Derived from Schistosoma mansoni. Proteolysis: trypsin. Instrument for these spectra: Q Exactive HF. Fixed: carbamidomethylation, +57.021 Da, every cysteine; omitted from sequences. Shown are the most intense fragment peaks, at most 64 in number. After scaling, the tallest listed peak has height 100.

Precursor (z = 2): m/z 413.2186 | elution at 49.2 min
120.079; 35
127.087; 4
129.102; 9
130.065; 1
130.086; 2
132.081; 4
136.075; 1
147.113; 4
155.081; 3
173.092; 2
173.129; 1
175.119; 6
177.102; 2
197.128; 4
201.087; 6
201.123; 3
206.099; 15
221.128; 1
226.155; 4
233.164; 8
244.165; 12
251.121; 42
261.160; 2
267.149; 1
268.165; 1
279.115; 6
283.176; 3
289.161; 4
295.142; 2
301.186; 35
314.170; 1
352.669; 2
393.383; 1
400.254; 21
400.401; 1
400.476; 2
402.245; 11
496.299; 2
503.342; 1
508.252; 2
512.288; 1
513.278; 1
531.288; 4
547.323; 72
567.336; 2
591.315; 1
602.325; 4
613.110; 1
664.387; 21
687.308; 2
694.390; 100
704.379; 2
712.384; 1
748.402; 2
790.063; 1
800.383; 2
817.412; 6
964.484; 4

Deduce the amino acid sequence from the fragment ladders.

At charge 2+, a precursor m/z of 413.2186 gives a neutral mass of 824.423 Da.

y ions, from the C-terminus, starting at water plus a proton (19.018):
y1 147.113: +128.095 = K
y2 244.165: +97.052 = P
y3 301.186: +57.021 = G
y4 400.254: +99.068 = V
y5 547.323: +147.069 = F
y6 694.390: +147.067 = F
Subtract the last y ion from the whole peptide (MH+): 131.04 = M

The spectrum is assigned to MFFVGPK, calculated mass 824.425 Da.

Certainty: very high
Assignments:
y(6): 694.390
y(5): 547.323
a(2): 251.121
immonium F: 120.079
y(3): 301.186
y(4): 400.254
y(2): 244.165
y(1)-H2O: 129.102
b(2): 279.115
y(1): 147.113
y(2)-H2O: 226.155
internal GP-CO: 127.087
y(3)-H2O: 283.176
internal GP: 155.081
y(1)-NH3: 130.086
internal FF: 295.142
internal FF-CO: 267.149